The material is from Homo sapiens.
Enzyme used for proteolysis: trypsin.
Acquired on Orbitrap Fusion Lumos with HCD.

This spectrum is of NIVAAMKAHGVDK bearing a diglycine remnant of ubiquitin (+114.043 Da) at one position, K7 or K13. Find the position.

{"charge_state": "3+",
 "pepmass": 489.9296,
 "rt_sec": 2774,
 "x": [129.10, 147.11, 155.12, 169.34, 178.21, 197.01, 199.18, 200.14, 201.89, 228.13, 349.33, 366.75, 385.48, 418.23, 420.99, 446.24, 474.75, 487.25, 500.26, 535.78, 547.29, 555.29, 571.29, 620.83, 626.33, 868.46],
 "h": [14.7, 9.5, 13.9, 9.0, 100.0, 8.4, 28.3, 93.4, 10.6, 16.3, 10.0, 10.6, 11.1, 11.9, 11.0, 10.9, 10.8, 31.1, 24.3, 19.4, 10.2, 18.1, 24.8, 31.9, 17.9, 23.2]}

K7 is the site: NIVAAMK[GG]AHGVDK. y4 at 418.23, y5 at 555.29 and y6 at 626.33 can be matched with the modification on K7, but not with it on K13.

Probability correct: 0.99
Fragment annotation: y1 (147.11) | y4 (418.23) | y5 (555.29) | y6 (626.33) | y7 (868.46) | y8^2+ (500.26) | y9^2+ (535.78) | y10^2+ (571.29) | y11^2+ (620.83) | b2 (228.13) | y1-H2O (129.10) | a2 (200.14)